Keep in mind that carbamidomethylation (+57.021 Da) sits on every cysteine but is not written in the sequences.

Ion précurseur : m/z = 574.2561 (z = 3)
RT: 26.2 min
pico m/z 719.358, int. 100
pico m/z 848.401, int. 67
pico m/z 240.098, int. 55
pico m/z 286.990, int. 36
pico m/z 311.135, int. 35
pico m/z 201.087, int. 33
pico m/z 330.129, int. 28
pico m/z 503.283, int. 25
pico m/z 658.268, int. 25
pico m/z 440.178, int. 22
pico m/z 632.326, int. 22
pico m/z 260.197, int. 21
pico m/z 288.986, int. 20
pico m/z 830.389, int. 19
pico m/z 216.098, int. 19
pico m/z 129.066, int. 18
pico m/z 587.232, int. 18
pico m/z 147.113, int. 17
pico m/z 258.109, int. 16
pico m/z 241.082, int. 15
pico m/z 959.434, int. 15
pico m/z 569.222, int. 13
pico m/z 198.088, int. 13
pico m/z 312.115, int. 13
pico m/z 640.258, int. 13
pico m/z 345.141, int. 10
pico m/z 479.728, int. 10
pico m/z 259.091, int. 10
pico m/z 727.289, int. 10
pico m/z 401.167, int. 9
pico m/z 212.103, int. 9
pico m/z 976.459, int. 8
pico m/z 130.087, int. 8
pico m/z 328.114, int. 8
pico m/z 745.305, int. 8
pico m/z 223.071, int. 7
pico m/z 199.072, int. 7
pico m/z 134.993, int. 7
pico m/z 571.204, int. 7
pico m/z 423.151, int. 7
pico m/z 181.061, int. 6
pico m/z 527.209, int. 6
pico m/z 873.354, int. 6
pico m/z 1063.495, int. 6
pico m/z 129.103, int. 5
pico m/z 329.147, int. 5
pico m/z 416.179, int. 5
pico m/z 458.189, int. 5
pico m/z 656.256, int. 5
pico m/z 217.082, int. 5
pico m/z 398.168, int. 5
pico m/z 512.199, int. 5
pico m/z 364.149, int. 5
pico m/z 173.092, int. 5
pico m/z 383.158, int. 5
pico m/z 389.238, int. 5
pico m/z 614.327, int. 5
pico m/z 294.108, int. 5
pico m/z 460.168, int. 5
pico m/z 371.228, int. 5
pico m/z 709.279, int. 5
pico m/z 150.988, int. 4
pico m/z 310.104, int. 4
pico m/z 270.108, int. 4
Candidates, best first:
1) Q[Deamidated]QAEEASQESENELK, 65%
2) QQ[Deamidated]AEEASQESENELK, 30%
Too few site-determining ions to place the modification firmly.
Species: Homo sapiens
Annotated peaks under the best match: y1-H2O = 129.103; y1-NH3 = 130.087; y1 = 147.113; AE-CO internal = 173.092; SQ-H2O internal = 198.088; ES-H2O internal = 199.072; AE internal = 201.087; SQ internal = 216.098; ES internal = 217.082; b2-H2O = 240.098; b2-NH3 = 241.082; b2 = 258.109; EE internal = 259.091; y2 = 260.197; b3-H2O = 311.135; b3 = 329.147; AEE internal = 330.129; SQE internal = 345.141; y3-H2O = 371.228; y3 = 389.238; AEEA internal = 401.167; EASQ internal = 416.179; b4-H2O = 440.178; b4 = 458.189; ESEN internal = 460.168; y8-H2O 2+ = 479.728; y4 = 503.283; b5-H2O = 569.222; b5 = 587.232; y5 = 632.326; b6-H2O = 640.258; b6 = 658.268; y6 = 719.358; b7-H2O = 727.289; b7 = 745.305; y7-H2O = 830.389; y7 = 848.401; b8 = 873.354; y8-NH3 = 959.434; y8 = 976.459; y9 = 1063.495

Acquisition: This sample is of Homo sapiens origin. The proteins were cleaved with trypsin. Precursor fragmentation: HCD.